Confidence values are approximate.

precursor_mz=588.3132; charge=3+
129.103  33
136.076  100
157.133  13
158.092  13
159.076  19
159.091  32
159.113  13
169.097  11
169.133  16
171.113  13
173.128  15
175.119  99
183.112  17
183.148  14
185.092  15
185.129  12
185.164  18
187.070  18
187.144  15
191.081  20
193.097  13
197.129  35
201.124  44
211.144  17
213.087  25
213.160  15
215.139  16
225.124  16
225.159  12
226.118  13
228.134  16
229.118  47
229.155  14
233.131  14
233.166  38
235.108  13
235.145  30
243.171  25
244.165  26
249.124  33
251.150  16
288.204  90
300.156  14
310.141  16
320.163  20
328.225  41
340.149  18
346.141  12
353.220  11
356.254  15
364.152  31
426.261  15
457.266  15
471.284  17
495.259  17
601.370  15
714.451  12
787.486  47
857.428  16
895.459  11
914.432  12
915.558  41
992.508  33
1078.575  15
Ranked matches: {"GEIASTVLPTDLAGYQK": "fairly confident, 90%"}
Mods: none
Calculated monoisotopic mass: 1761.9149 Da
Mass error: +1.6 ppm
Bond coverage: 5 of 16
Protein's organism: Streptomyces rimosus
Order not shown by the fragments: G1-E2, A4-L8, T10-A13, G14-K17
Interpreted peaks:
- 129.103: y1-18
- 136.076: Imm-Y
- 159.076: a2
- 187.070: b2
- 300.156: b3
- 495.259: y4
- 895.459: y8
- 992.508: y9

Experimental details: Derived from Streptomyces rimosus subsp. rimosus. The protein sample was treated with trypsin for digestion. Spectrometer: Q Exactive HF. Where isotope peaks gave a fragment's charge, it was converted to its singly charged m/z.